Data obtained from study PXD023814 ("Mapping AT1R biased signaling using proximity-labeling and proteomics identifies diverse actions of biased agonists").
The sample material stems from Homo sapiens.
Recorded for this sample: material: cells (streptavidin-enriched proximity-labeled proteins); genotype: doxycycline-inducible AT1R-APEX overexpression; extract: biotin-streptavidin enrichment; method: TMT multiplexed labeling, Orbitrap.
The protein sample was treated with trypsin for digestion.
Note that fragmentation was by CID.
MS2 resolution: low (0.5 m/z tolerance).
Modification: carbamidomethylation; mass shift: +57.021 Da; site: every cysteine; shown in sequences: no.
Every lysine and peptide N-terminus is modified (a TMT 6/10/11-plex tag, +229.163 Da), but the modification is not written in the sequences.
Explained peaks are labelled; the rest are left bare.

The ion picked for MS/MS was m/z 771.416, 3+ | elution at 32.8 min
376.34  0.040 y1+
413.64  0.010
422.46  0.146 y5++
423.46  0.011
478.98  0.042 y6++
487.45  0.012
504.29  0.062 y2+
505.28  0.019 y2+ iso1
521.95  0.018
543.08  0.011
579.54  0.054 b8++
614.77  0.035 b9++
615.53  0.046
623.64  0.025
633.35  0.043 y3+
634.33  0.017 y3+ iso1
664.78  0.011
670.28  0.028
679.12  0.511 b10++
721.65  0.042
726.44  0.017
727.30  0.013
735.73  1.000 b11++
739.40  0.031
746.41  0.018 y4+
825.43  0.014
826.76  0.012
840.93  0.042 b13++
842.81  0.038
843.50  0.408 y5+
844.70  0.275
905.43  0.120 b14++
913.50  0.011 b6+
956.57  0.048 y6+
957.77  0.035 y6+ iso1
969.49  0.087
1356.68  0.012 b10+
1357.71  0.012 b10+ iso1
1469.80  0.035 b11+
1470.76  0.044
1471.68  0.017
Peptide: HSQSMIEDAQLPLEQK (confident)
Theoretical neutral mass: 2311.2248 Da
Explained intensity: 78%
Bond coverage: 9 of 15
Protein: Ras GTPase-activating-like protein IQGAP2 (IQGAP2, Q13576)
Species: Homo sapiens
Observed mass: 2311.226 Da
Stretches of unproven order: H1-I6, E7-D8